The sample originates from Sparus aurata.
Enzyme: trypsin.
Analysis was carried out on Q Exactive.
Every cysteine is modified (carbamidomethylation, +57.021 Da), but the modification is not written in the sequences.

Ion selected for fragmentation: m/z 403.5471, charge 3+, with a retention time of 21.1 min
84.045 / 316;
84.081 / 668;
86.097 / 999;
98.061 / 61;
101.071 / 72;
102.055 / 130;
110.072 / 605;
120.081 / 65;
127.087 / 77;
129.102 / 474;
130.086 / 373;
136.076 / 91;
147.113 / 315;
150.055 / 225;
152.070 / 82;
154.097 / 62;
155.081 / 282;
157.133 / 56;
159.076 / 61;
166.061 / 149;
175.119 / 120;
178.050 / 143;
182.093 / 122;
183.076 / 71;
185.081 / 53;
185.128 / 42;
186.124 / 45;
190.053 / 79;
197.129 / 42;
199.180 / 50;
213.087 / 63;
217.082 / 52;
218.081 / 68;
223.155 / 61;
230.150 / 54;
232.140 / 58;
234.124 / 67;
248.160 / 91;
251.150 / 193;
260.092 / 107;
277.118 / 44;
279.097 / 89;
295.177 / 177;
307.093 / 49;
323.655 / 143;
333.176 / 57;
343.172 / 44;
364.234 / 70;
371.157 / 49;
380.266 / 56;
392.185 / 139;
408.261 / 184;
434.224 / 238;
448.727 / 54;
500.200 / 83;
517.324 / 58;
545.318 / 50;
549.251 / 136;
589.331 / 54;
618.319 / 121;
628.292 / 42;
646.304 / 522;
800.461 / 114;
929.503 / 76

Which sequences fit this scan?
QAIIHPDTGEK, 99%

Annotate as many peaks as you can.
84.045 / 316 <imm(E-H2O)>;
84.081 / 668 <imm(K-NH3)>;
86.097 / 999 <imm(L/I)>;
98.061 / 61 <unknown>;
101.071 / 72 <a1>;
102.055 / 130 <imm(E)>;
110.072 / 605 <imm(H)>;
120.081 / 65 <unknown>;
127.087 / 77 <unknown>;
129.102 / 474 <y1-H2O>;
130.086 / 373 <y1-NH3>;
136.076 / 91 <unknown>;
147.113 / 315 <y1>;
150.055 / 225 <unknown>;
152.070 / 82 <unknown>;
154.097 / 62 <unknown>;
155.081 / 282 <unknown>;
157.133 / 56 <int AI-CO>;
159.076 / 61 <int TG>;
166.061 / 149 <unknown>;
175.119 / 120 <unknown>;
178.050 / 143 <unknown>;
182.093 / 122 <b2-H2O>;
183.076 / 71 <b2-NH3>;
185.081 / 53 <unknown>;
185.128 / 42 <int AI>;
186.124 / 45 <unknown>;
190.053 / 79 <unknown>;
197.129 / 42 <unknown>;
199.180 / 50 <unknown>;
213.087 / 63 <int PD>;
217.082 / 52 <int DT>;
218.081 / 68 <unknown>;
223.155 / 61 <int IH-CO>;
230.150 / 54 <unknown>;
232.140 / 58 <unknown>;
234.124 / 67 <unknown>;
248.160 / 91 <unknown>;
251.150 / 193 <int IH>;
260.092 / 107 <unknown>;
277.118 / 44 <unknown>;
279.097 / 89 <unknown>;
295.177 / 177 <b3-H2O>;
307.093 / 49 <unknown>;
323.655 / 143 <y6++>;
333.176 / 57 <y3>;
343.172 / 44 <unknown>;
364.234 / 70 <int IIH>;
371.157 / 49 <int PDTG>;
380.266 / 56 <unknown>;
392.185 / 139 <y7++>;
408.261 / 184 <b4-H2O>;
434.224 / 238 <y4>;
448.727 / 54 <y8++>;
500.200 / 83 <int PDTGE>;
517.324 / 58 <unknown>;
545.318 / 50 <b5-H2O>;
549.251 / 136 <y5>;
589.331 / 54 <unknown>;
618.319 / 121 <unknown>;
628.292 / 42 <y6-H2O>;
646.304 / 522 <y6>;
800.461 / 114 <unknown>;
929.503 / 76 <unknown>

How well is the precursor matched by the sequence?
Against the calculated m/z of 403.5472, the error is -0.2 ppm.

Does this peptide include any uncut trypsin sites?
None were missed.

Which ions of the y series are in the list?
y1, y3, y4, y5, y6, y7 and y8.

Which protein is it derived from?
Sidoreflexin (SFXN5, A0A671WSK2), residues 77 to 87.